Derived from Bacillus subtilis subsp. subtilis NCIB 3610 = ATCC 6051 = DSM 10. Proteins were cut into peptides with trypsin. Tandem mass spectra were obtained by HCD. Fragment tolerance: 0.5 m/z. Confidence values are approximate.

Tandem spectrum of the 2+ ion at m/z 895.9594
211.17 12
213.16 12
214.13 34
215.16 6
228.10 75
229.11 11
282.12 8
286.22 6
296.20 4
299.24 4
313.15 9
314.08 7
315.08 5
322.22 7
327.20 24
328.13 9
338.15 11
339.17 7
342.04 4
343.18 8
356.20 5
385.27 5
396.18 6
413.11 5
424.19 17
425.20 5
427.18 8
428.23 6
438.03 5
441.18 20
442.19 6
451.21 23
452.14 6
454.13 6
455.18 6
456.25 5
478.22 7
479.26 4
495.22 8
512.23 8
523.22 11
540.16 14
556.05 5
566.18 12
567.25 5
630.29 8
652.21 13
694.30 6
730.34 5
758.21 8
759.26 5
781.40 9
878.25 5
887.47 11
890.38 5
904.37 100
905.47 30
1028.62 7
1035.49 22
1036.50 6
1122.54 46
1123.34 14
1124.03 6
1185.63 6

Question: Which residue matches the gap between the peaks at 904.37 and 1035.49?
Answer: The difference is 131.12, which corresponds to methionine (M), residue mass 131.04.

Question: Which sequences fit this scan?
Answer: LNVNVESMPLQDLYR
Posterior probability: 99%
Runners-up: none

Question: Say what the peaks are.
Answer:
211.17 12 b2-17
213.16 12 unassigned
214.13 34 unassigned
215.16 6 unassigned
228.10 75 b2
229.11 11 unassigned
282.12 8 unassigned
286.22 6 unassigned
296.20 4 unassigned
299.24 4 a3
313.15 9 unassigned
314.08 7 unassigned
315.08 5 unassigned
322.22 7 unassigned
327.20 24 b3
328.13 9 unassigned
338.15 11 y2
339.17 7 unassigned
342.04 4 unassigned
343.18 8 unassigned
356.20 5 unassigned
385.27 5 unassigned
396.18 6 unassigned
413.11 5 unassigned
424.19 17 b4-17
425.20 5 b4-17+i
427.18 8 unassigned
428.23 6 unassigned
438.03 5 unassigned
441.18 20 b4
442.19 6 b4+i
451.21 23 y3
452.14 6 y3+i
454.13 6 unassigned
455.18 6 unassigned
456.25 5 unassigned
478.22 7 unassigned
479.26 4 unassigned
495.22 8 unassigned
512.23 8 a5
523.22 11 b5-17
540.16 14 b5
556.05 5 unassigned
566.18 12 y4
567.25 5 y4+i
630.29 8 unassigned
652.21 13 b6-17
694.30 6 y5
730.34 5 unassigned
758.21 8 unassigned
759.26 5 unassigned
781.40 9 unassigned
878.25 5 unassigned
887.47 11 unassigned
890.38 5 unassigned
904.37 100 y7
905.47 30 y7+i
1028.62 7 unassigned
1035.49 22 y8
1036.50 6 y8+i
1122.54 46 y9
1123.34 14 y9+i
1124.03 6 unassigned
1185.63 6 unassigned